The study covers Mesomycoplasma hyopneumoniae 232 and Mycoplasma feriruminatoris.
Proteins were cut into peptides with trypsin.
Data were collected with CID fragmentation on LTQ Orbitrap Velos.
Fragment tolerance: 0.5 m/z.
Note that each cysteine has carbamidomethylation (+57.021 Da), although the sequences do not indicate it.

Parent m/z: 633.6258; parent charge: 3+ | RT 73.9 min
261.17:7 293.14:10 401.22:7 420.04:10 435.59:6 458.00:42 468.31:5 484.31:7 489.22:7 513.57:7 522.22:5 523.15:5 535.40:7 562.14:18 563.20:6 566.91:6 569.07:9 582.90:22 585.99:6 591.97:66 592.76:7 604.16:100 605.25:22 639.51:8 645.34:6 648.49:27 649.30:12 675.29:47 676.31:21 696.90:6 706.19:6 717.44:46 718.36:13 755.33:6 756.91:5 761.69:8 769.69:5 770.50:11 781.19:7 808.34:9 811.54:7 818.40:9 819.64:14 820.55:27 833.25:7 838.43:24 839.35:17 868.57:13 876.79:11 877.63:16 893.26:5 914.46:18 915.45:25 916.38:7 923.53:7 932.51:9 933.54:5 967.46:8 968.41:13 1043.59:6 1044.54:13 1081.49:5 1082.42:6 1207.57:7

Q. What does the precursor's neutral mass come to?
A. 1897.856 Da, the result of (m/z minus 1.00728) times 3.

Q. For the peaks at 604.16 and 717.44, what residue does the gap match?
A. The gap amounts to 113.28; the matching residue is leucine or isoleucine (L/I) at residue mass 113.08.

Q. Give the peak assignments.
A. 489.22 is y4+ | 604.16 is y5+ +D | 717.44 is y6+ +I | 818.40 is y7+ +T | 932.51 is y8+ +N | 562.14 is b5+ | 675.29 is b6+ +L | 838.43 is b7+ +Y | 967.46 is b8+ +E | 484.31 is b8++ | 1081.49 is b9+ +N | 591.97 is b10++ +T | 648.49 is b11++ +I | 770.50 is b13++ +DE | 876.79 is b15++ +VN | 914.46 is y8-H2O+ | 915.45 is y8-NH3+ | 458.00 is y8-H2O++ | 1044.54 is y9-NH3+ | 1207.57 is y10-NH3+ | 582.90 is b10-H2O++ | 696.90 is b12-H2O++ | 563.20 is b5+ isotope | 605.25 is y5+ isotope | 676.31 is b6+ isotope | 718.36 is y6+ isotope | 916.38 is y8-NH3+ isotope | 933.54 is y8+ isotope

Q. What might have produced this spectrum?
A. CGACILYENTIDEVNK [high, 99%]

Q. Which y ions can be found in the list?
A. y4, y5, y6, y7 and y8.